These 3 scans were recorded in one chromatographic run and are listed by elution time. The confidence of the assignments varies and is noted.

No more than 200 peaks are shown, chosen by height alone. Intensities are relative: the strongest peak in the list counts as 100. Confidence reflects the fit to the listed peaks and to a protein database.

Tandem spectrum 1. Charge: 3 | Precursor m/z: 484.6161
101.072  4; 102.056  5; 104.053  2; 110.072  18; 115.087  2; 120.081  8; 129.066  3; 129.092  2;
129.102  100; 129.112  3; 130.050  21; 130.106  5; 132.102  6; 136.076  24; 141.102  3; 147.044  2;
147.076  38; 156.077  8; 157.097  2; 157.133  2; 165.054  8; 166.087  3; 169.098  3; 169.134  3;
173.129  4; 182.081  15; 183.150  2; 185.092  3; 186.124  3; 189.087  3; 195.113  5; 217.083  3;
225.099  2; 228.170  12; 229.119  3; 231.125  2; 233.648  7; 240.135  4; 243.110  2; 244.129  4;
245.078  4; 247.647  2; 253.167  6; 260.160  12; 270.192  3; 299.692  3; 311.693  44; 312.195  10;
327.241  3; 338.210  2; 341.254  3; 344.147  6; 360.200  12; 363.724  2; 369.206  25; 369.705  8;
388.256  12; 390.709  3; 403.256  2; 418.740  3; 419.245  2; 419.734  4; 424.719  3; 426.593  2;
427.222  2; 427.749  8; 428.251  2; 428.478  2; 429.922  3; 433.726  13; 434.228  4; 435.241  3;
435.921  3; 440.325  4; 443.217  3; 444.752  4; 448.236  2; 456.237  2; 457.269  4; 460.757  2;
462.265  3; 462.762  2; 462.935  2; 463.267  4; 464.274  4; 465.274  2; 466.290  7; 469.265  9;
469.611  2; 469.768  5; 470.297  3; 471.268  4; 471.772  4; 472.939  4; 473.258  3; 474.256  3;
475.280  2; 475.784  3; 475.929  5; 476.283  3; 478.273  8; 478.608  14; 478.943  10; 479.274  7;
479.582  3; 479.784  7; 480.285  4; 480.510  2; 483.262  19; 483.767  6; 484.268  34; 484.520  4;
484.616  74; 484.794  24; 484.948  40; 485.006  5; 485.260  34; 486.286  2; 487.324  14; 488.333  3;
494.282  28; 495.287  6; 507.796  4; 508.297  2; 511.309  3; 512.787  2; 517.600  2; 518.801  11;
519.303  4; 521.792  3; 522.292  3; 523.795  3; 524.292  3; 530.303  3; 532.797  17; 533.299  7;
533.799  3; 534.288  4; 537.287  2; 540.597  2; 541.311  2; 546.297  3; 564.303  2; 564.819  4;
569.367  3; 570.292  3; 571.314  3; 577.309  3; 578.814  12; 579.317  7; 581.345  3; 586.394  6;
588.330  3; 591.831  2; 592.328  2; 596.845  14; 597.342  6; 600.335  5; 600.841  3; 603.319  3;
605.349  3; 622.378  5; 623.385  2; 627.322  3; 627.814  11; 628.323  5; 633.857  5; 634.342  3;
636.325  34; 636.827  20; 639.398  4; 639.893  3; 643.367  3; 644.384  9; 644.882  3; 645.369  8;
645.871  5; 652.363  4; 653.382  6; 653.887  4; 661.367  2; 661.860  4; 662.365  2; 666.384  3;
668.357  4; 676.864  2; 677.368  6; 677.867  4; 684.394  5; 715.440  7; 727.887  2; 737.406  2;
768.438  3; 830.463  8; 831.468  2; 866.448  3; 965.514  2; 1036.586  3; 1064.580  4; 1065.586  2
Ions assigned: no assignments
Peptide call: none found

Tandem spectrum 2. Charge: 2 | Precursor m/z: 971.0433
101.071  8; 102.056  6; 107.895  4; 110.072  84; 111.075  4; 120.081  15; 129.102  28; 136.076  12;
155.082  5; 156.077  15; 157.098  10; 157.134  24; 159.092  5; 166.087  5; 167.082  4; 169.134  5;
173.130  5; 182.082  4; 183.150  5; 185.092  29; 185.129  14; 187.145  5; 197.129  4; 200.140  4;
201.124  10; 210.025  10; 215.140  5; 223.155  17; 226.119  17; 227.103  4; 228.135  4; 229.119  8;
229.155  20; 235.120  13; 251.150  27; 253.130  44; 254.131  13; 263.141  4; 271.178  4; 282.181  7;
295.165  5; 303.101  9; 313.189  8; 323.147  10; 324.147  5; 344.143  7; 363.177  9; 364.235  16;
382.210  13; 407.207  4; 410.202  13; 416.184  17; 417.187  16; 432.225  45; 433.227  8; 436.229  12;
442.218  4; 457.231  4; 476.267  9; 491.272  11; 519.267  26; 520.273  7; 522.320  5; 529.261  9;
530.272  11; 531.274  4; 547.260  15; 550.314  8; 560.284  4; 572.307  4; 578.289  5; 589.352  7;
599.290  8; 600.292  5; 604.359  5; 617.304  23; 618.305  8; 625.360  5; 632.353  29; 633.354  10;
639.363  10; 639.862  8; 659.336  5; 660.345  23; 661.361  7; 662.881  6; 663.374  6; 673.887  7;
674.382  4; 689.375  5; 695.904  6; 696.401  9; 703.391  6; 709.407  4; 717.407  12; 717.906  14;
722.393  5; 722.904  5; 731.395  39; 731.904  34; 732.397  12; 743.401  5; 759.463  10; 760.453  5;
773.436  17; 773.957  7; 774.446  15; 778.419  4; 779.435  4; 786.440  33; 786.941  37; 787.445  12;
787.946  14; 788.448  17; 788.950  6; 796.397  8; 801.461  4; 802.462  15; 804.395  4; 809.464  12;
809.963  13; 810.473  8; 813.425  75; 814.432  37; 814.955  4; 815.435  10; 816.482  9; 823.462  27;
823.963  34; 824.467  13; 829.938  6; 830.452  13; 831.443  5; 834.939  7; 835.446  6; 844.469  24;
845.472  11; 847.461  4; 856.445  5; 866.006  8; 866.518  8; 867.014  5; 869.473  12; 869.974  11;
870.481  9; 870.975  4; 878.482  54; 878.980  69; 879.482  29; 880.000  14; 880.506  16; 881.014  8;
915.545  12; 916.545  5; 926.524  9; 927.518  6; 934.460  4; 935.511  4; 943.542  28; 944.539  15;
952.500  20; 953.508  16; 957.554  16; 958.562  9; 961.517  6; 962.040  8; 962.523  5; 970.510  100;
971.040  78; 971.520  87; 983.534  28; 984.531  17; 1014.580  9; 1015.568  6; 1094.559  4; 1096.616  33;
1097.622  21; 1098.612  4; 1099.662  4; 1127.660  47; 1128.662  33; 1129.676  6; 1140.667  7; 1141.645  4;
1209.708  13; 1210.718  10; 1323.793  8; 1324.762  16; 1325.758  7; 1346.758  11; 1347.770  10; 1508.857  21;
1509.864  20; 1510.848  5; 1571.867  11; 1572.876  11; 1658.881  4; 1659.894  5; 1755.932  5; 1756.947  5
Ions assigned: no assignments
Peptide call: none found

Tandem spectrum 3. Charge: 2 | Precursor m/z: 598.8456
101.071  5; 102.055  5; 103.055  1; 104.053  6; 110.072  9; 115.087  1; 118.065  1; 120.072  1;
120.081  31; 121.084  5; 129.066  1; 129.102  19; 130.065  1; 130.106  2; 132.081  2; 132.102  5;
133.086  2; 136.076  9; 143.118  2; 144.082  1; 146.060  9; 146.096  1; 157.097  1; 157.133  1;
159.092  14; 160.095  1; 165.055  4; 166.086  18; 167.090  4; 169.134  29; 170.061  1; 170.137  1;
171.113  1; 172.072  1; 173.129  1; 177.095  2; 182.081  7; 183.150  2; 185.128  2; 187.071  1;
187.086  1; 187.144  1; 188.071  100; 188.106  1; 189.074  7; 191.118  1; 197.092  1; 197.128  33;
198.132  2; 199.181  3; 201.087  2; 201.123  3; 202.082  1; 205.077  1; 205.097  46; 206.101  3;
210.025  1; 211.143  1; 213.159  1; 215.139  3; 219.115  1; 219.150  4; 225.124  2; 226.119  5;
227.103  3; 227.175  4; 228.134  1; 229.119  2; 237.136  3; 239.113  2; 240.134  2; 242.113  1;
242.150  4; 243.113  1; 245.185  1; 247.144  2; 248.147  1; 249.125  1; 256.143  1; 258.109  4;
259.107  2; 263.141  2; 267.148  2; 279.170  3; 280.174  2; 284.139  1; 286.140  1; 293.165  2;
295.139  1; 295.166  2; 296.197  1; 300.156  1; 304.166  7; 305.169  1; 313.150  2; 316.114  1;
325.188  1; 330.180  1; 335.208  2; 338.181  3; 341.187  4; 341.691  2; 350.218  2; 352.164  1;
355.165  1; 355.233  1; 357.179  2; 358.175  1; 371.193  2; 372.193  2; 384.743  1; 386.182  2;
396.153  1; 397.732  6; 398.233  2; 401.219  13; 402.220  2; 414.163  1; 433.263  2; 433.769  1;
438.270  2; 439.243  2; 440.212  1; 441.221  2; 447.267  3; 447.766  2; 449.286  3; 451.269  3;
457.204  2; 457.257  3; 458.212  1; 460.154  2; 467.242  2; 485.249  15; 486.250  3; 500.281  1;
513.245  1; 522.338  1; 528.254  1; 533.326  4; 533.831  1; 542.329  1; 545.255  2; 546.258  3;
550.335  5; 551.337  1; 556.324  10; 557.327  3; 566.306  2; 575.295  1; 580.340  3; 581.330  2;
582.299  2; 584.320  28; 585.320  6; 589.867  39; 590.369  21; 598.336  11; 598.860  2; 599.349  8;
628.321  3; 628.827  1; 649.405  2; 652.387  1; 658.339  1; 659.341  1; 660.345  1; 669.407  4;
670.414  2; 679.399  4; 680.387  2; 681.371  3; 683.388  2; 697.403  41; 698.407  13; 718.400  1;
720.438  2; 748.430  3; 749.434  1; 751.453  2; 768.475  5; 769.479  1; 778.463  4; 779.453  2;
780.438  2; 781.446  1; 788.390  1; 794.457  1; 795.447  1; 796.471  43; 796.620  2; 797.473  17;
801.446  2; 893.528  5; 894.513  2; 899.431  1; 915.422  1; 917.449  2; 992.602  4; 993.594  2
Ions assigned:
110.072  Imm-H
120.081  Imm-F
121.084  Imm-F+i
159.092  Imm-W
160.095  Imm-W+i
187.086  y1-18
205.097  y1
206.101  y1+i
219.150  a2
247.144  b2
296.197  internal VPV
304.166  y2
305.169  y2+i
330.180  b3-18
338.181  internal THV
350.218  internal HVL
386.182  internal FTH
401.219  y3
402.220  y3+i
447.267  b8(2+)
447.766  b8(2+)+i
449.286  internal HVLV
451.269  internal THVL
457.257  a4
467.242  b4-18
485.249  b4
486.250  b4+i
556.324  a5
557.327  a5+i
566.306  b5-18
584.320  b5
585.320  b5+i
669.407  a6
670.414  a6+i
679.399  b6-18
697.403  b6
698.407  b6+i
768.475  a7
769.479  a7+i
778.463  b7-18
796.471  b7
797.473  b7+i
893.528  b8
992.602  b9
Peptide call: VFTHVLVPVW
Confidence: almost certain
Chemical formula: C61H89N13O12
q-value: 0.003
Protein match: NADH dehydrogenase [ubiquinone] 1 beta subcomplex subunit 6 (NDUFB6, O95139)
Position in protein: 71-80
Order taken from the database: V1-F2, T3-H4

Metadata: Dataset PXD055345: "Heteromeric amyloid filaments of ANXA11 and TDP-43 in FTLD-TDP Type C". The sample was prepared from Homo sapiens. Experimental condition: material: prefrontal cortex, sarkosyl-insoluble filament extract; clinical group: FTLD-TDP type C; extract: sarkosyl-insoluble, chymotrypsin digest; fraction: 3. Proteins were digested with chymotrypsin. MS2 spectra: HCD, acquired on Q Exactive Plus.